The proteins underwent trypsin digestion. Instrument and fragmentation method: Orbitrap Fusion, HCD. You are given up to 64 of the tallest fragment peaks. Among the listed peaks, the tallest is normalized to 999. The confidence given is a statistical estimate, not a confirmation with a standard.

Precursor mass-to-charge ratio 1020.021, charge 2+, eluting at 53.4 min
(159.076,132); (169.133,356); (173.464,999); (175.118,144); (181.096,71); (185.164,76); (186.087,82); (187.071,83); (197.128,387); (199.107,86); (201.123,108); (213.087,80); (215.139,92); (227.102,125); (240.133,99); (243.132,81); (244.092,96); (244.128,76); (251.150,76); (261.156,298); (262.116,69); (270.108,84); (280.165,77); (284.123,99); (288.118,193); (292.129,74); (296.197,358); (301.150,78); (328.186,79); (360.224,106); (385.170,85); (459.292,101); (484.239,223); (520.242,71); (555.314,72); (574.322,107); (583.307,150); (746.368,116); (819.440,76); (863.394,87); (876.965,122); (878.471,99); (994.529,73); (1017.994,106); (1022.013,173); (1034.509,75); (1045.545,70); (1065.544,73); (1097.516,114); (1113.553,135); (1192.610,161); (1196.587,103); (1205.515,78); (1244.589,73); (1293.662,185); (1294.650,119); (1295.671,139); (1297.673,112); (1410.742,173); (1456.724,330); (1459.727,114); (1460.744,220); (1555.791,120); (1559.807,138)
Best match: TGEPVVYTFDDKLDVVNK
Reliability: secure, 99%
Other contenders: none
Modified residues: none
Molecular formula: C92H143N21O31
Calculated mass: 2038.0259 Da
Bonds covered: 12 of 17
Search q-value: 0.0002
Peak labels:
- 261.16: y2
- 360.22: y3
- 459.29: y4
- 574.32: y5
- 1045.55: y9
- 1192.61: y10
- 1293.66: y11
- 1456.72: y12
- 1555.79: y13
- 159.08: b2
- 288.12: b3
- 385.17: b4
- 484.24: b5
- 583.31: b6
- 746.37: b7
- 244.13: y2-NH3
- 270.11: b3-H2O
- 555.31: a6
- 284.12: int(GEP)
- 296.20: int(PVV)
- 328.19: int(LDV)